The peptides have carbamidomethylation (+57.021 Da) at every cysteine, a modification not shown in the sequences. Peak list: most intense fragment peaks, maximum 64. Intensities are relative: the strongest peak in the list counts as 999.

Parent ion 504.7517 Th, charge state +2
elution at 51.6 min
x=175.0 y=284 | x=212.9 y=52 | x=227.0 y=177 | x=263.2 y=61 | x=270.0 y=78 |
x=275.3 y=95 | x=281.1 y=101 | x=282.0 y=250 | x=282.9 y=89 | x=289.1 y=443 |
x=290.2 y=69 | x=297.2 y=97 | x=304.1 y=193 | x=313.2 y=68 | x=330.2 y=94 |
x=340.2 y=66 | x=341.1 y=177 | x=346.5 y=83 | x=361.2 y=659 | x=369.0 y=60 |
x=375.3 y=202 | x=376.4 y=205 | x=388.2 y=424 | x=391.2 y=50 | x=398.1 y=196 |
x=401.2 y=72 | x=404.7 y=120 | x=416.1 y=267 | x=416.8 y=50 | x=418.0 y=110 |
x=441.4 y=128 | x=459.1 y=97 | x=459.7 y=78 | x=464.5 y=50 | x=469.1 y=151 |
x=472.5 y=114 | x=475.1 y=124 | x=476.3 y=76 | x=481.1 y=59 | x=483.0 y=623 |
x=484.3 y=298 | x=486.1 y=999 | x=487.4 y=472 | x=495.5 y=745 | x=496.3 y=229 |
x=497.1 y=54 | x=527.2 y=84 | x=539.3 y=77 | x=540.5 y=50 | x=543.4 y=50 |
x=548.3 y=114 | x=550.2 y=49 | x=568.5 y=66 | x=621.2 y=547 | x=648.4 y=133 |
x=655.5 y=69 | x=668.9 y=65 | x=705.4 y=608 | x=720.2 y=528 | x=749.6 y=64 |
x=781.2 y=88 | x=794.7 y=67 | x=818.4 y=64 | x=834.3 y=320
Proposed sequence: (carb)-MEGFIVNR
Assignment confidence: fairly high, 90%
Modified residues: carbamylation on the N-terminus
Elemental formula: C43H69N13O13S
Calculated monoisotopic mass: 1007.4859 Da
Bond coverage: 4 of 7
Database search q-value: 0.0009
Source protein: Prostaglandin reductase 1 (Ptgr1, Q91YR9)
Protein's organism: Mus musculus
Observed mass: 1007.489 Da
Order not fixed by the main ion series: M1-E2, F4-I5, N7-R8
Labelled peaks:
precursor-H2O 2+: 495.5
b3: 361.2
y6: 705.4
b5: 621.2
b6: 720.2
y2: 289.1
y3: 388.2
y7 or b7: 834.3
b1 or y1: 175.0
b2: 304.1
y5: 648.4

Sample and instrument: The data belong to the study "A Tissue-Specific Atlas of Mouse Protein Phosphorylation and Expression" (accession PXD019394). The sample under study is from Mus musculus. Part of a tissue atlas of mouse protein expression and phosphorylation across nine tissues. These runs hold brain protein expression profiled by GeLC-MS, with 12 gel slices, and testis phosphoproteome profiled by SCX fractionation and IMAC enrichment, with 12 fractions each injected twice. Tissue protein extracts separated by SDS-PAGE (65 µg), gel slices digested in-gel with trypsin; phosphopeptides enriched by SCX fractionation and IMAC; LC-MS/MS on LTQ-Velos-Orbitrap. Sample conditions: run type: fraction series; material: testis; extract: phosphopeptides, SCX-IMAC enrichment; fraction: 3. Peptides were produced with trypsin as the protease. Frag. method: CID. Fragments were measured at unit resolution, so match them within 0.5 m/z.